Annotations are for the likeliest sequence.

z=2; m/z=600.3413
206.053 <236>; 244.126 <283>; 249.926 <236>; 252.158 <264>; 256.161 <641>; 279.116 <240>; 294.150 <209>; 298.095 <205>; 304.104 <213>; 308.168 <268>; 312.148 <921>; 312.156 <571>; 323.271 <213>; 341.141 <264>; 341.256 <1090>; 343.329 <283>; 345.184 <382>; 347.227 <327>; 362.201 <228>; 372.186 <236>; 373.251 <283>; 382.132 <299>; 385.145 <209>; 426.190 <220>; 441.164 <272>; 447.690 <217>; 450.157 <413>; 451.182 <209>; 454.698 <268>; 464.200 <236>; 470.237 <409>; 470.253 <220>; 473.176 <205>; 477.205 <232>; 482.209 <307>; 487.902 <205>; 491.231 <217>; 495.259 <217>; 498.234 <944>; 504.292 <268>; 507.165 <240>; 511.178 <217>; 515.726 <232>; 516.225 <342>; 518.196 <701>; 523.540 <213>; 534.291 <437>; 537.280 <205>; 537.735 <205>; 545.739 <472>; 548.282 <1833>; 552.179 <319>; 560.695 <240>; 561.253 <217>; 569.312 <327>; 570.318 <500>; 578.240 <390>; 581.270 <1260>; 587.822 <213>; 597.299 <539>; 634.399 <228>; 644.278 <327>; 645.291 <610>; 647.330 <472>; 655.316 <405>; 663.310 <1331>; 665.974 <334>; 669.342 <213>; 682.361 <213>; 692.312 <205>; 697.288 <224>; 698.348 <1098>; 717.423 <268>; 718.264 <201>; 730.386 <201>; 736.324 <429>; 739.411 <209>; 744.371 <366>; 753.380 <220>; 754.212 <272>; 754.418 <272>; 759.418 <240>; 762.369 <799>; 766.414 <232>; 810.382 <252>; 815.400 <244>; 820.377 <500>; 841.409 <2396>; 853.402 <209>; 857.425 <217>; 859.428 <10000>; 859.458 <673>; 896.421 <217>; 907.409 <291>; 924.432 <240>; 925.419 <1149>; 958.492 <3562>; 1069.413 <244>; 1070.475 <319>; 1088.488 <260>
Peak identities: y3 +TNK 362.20, y4 +W 548.28, y5 +D 663.31, y6 +V 762.37, y7 +P 859.43, y8 +V 958.49, b3 +IKV 341.26, y2-NH3 244.13, y5-H2O 645.29, y6-H2O 744.37, y7-H2O 841.41, b6-H2O 634.40, internal PVD 312.16, internal PVDW 498.23
Match: IKVPVDWTNK
ID confidence: 99%
Next best: none in contention
Formula: C56H90N14O15 | Precursor error: -2.5 ppm | Cleavages seen: 6 of 9 | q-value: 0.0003 | Order not shown by the fragments: I1-K2, T8-K10

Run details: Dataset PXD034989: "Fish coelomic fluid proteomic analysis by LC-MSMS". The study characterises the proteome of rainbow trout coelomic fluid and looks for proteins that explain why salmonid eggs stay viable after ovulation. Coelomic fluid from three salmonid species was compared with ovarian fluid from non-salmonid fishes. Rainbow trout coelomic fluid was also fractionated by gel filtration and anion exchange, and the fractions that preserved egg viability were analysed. Proteolysis: trypsin. Instrument: timsTOF Pro.